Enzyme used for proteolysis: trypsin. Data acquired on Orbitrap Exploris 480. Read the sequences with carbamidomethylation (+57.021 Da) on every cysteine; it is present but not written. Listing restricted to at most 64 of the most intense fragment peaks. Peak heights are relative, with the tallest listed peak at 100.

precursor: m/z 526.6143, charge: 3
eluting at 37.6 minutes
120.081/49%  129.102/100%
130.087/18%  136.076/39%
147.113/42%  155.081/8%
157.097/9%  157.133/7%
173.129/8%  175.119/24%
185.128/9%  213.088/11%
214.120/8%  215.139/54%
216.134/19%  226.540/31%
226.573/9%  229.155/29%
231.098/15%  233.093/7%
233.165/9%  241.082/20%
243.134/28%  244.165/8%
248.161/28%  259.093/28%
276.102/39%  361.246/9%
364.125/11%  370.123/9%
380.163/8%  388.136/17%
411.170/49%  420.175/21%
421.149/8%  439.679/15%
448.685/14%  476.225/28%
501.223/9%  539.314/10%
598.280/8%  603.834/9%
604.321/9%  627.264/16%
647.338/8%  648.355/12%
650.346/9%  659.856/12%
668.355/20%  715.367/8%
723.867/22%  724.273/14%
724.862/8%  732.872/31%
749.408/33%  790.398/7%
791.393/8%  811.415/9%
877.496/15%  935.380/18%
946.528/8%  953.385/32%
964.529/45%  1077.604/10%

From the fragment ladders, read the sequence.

Precursor at m/z 526.6143 and 3+, hence neutral mass 1576.821 Da.

Series: y; read from: C-terminus; start: water plus a proton (19.018):
y1 147.113: +128.095 = K
y2 248.161: +101.048 = T
y3 361.246: +113.085 = L/I
y? 648.355: +287.109 = possibly T + W
y? 749.408: +101.053 = T
y? 877.496: +128.088 = K
y? 964.529: +87.033 = S
y? 1077.604: +113.075 = L/I
The last y ion falls 500.22 short of MH+, which corresponds to residues left unassigned

b series read N-terminus first; origin at a proton (1.007):
b2 243.134: +242.127 = possibly E + L/I, or K + N
b4 501.223: +258.089 = tentatively E + E

So far the sequence reads <gap 242.127><gap 258.089>LSKT<gap 287.109>LTK, with masses in place of the unread parts. L = Leu or Ile.

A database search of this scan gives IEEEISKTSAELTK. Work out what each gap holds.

IE accounts for the 242.127 gap (calc. 242.127).
EE accounts for the 258.089 gap (calc. 258.085).
SAE accounts for the 287.109 gap (calc. 287.112).
Whole peptide: calculated 1576.820 Da, measured 1576.821.

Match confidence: 0.99
Fragment assignments: 129.10 (y1-H2O); 130.09 (y1-NH3); 147.11 (y1); 215.14 (a2); 243.13 (b2); 248.16 (y2); 361.25 (y3); 370.12 (internal-EEE-H2O); 388.14 (internal-EEE); 501.22 (b4); 539.31 (y10 2+); 603.83 (y11 2+); 648.36 (y6); 668.36 (y12 2+); 723.87 (y13-H2O 2+); 732.87 (y13 2+); 749.41 (y7); 811.42 (b7-H2O); 877.50 (y8); 946.53 (y9-H2O); 964.53 (y9); 1077.60 (y10)